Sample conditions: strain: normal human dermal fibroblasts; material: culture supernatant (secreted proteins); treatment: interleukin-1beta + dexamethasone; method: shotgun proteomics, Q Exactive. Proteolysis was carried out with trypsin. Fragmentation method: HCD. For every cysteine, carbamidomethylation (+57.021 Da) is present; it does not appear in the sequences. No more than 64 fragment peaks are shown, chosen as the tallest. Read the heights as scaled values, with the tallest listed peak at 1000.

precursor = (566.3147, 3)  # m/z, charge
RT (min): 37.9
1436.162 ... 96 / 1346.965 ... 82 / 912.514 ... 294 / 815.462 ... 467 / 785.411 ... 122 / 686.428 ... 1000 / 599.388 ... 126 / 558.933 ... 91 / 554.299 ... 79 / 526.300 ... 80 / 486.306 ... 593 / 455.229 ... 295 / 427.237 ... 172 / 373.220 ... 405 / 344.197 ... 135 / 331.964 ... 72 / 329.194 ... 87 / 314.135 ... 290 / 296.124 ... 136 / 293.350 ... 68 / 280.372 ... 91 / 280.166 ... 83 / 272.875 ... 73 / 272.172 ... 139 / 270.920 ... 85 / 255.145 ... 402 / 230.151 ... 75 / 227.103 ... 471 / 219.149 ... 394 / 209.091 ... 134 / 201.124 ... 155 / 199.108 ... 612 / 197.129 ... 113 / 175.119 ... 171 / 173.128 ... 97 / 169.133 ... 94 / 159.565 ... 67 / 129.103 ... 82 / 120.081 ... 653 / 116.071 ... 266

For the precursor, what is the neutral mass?
The m/z less the proton mass (1.00728), all multiplied by 3, is 1695.922 Da.

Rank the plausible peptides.
EPVFVGGVPESLLTPR
How sure: high, 99%

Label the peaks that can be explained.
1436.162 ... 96 [unknown] / 1346.965 ... 82 [unknown] / 912.514 ... 294 [y8] / 815.462 ... 467 [y7] / 785.411 ... 122 [unknown] / 686.428 ... 1000 [unknown] / 599.388 ... 126 [y5] / 558.933 ... 91 [unknown] / 554.299 ... 79 [b5-H2O] / 526.300 ... 80 [unknown] / 486.306 ... 593 [y4] / 455.229 ... 295 [b4-H2O] / 427.237 ... 172 [unknown] / 373.220 ... 405 [y3] / 344.197 ... 135 [int(PVF)] / 331.964 ... 72 [unknown] / 329.194 ... 87 [unknown] / 314.135 ... 290 [int(PES)] / 296.124 ... 136 [int(PES-H2O)] / 293.350 ... 68 [unknown] / 280.372 ... 91 [unknown] / 280.166 ... 83 [unknown] / 272.875 ... 73 [unknown] / 272.172 ... 139 [y2] / 270.920 ... 85 [unknown] / 255.145 ... 402 [y2-NH3] / 230.151 ... 75 [unknown] / 227.103 ... 471 [b2] / 219.149 ... 394 [unknown] / 209.091 ... 134 [b2-H2O] / 201.124 ... 155 [int(SL)] / 199.108 ... 612 [a2] / 197.129 ... 113 [int(PV)] / 175.119 ... 171 [y1] / 173.128 ... 97 [int(SL-CO)] / 169.133 ... 94 [int(PV-CO)] / 159.565 ... 67 [unknown] / 129.103 ... 82 [unknown] / 120.081 ... 653 [imm F] / 116.071 ... 266 [unknown]